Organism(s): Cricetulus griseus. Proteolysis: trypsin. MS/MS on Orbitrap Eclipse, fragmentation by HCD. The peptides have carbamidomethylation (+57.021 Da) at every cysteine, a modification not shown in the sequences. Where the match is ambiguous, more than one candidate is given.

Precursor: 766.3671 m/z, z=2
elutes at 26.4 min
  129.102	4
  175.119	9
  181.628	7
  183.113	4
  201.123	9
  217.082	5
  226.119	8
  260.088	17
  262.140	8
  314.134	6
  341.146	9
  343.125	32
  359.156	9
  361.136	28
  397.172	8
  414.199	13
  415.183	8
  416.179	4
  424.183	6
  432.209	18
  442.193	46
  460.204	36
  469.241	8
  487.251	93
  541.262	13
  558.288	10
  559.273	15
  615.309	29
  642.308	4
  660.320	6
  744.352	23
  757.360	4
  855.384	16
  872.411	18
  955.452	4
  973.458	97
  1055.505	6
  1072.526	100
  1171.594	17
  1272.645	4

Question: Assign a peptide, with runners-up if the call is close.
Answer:
1. SGDTVVTQEGAPQDK, probability 99%

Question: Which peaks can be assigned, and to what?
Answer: 1072.526 y10, 973.458 y9, 487.251 y4, 442.193 b5-H2O, 460.204 b5, 343.125 b4-H2O, 615.309 y6, 361.136 b4, 744.352 y7, 872.411 y8, 432.209 a5, 1171.594 y11, 260.088 b3, 855.384 y8-NH3, 559.273 b6, 541.262 b6-H2O, 558.288 y5, 359.156 int. TQE, 341.146 int. PQD, 201.123 int. TV, 262.140 y2, 226.119 int. PQ, 469.241 y4-H2O, 660.320 b7, 1055.505 y10-NH3, 217.082 int. DT, 642.308 b7-H2O, 1272.645 y12, 183.113 int. TV-H2O, 955.452 y9-H2O, 757.360 p-H2O(2+), 129.102 y1-H2O, 416.179 int. TQEG

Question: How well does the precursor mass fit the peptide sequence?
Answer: theoretical_mz=766.3654; error=+2.3 ppm.

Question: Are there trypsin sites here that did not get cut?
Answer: Missed cleavages: none.